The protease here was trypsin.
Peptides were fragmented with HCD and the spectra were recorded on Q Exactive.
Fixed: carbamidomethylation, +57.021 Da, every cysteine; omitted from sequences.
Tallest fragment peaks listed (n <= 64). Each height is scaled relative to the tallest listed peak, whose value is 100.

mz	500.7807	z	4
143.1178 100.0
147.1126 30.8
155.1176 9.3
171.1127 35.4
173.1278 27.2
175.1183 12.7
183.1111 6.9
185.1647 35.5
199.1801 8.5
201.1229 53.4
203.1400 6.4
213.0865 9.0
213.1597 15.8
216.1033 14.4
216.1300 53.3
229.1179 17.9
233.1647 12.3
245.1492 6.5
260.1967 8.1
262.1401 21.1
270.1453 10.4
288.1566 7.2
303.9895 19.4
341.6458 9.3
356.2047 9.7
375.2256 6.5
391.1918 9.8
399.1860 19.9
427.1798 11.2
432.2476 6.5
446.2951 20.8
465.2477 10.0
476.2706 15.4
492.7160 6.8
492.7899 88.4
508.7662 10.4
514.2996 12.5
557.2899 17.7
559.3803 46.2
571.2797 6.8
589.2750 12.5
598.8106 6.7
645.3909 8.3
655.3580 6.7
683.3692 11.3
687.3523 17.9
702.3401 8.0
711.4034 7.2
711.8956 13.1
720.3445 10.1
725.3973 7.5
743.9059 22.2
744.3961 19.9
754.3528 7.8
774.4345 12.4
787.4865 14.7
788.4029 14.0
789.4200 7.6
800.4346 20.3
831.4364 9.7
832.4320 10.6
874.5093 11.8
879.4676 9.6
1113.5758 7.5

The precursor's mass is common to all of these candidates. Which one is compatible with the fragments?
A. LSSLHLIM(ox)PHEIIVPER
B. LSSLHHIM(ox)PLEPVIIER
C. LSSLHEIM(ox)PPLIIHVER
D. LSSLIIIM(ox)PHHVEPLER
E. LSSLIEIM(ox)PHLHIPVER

The answer is D.

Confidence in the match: very high
Fragment assignments: 173.13 a2; 175.12 y1; 183.11 b2-18; 201.12 b2; 270.15 b3-18; 288.16 b3; 508.77 y8^2; 514.30 y4; 557.29 y9^2; 687.35 y11^2; 743.91 b13^2; 800.43 y13^2; 879.47 y7; 1113.58 y9